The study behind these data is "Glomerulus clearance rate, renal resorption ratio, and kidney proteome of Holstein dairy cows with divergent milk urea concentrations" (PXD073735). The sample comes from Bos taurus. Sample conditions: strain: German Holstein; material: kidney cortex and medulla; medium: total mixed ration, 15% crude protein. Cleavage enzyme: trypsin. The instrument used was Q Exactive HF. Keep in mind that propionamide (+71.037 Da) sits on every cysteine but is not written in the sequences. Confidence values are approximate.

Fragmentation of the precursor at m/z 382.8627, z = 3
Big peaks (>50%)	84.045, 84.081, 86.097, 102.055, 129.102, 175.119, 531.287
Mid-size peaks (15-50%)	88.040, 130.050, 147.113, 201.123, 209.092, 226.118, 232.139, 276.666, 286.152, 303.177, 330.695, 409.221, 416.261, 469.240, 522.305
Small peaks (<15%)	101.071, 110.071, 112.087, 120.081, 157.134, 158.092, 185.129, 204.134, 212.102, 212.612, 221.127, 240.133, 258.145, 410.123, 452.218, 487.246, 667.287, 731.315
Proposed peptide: KEQTEDLQR (0.99)
Mods: none; Mass error: -1.2 ppm; Backbone bonds with an ion: 6 of 8; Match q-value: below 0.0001; Species: Bos taurus; Order not fixed by the main ion series: K1-E2, Q3-T4
Annotated peaks: 175.12 y1; 303.18 y2; 416.26 y3; 531.29 y4; 258.15 b2; 487.25 b4; 731.32 b6; 158.09 y1-NH3; 286.15 y2-NH3; 240.13 b2-H2O; 469.24 b4-H2O; 84.05 immonium E-H2O; 84.08 immonium K-NH3; 86.10 immonium L/I; 88.04 immonium D; 101.07 immonium Q; 102.06 immonium E; 112.09 immonium R-NH3